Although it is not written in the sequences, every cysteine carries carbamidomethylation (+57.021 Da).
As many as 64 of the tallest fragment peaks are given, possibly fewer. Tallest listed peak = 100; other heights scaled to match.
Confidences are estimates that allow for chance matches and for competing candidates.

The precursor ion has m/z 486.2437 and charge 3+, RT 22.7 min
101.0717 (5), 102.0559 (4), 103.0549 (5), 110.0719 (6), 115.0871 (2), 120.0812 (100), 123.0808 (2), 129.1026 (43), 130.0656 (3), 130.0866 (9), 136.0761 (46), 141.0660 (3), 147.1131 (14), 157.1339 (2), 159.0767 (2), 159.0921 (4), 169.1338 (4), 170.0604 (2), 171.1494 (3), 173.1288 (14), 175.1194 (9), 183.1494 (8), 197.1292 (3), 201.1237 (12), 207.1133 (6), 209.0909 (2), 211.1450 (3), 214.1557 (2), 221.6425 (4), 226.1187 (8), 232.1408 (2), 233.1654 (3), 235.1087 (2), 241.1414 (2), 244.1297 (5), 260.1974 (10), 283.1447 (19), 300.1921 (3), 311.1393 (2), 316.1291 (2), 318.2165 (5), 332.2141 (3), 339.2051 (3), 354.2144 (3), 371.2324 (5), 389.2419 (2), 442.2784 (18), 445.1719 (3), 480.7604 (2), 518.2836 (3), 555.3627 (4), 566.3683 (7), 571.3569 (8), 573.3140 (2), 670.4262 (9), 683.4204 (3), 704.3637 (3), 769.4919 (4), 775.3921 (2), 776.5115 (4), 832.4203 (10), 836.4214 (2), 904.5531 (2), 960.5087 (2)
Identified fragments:
| m/z | ion |
|---|---|
| 147.1131 | y1 +K |
| 260.1974 | y2 +L |
| 389.2419 | y3 +E |
| 518.2836 | y4 +E |
| 704.3637 | y5 +W |
| 775.3921 | y6 +A |
| 832.4203 | y7 +G |
| 960.5087 | y8 +K |
| 480.7604 | y8²⁺ |
| 311.1393 | b2 +FY |
| 129.1026 | y1-H2O |
| 130.0866 | y1-NH3 |
| 371.2324 | y3-H2O |
| 283.1447 | a2 |
| 207.1133 | int YA-CO |
| 235.1087 | int YA |
| 244.1297 | int DK |
| 316.1291 | int WE |
| 445.1719 | int WEE |
| 102.0559 | imm E |
| 120.0812 | imm F |
| 136.0761 | imm Y |
| 159.0921 | imm W |
Putative peptide: FYADKGAWEELK
ID confidence: 0.99
Also possible: none found
Formula: C69H97N15O20
Monoisotopic mass: 1455.7034 Da
Mass error: +4.0 ppm
Share of listed intensity explained: 61%
Taxon: Nitrospira moscoviensis
Residues the ladder does not order: F1-Y2, A3-D4
Probably co-isolated: LGAKPVPIQIPIGR (3+), giving y1 175.1194, y2 232.1408, y4 442.2784, y5 555.3627, b6 566.3683, y6 683.4204

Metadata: The sample material stems from Nitrospira moscoviensis. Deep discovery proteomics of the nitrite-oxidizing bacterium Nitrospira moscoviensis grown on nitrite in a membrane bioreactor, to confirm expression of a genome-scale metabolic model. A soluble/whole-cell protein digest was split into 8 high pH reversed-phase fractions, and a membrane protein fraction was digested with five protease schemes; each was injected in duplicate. Conditions of this sample: strain: M-1; genome: NZ_CP011801.1; material: cells; medium: NOB mineral salts medium with nitrite; setting: membrane bioreactor, steady state; extract: membrane protein fraction (DDM solubilised). The peptides result from digestion with trypsin. MS/MS acquired on Q Exactive.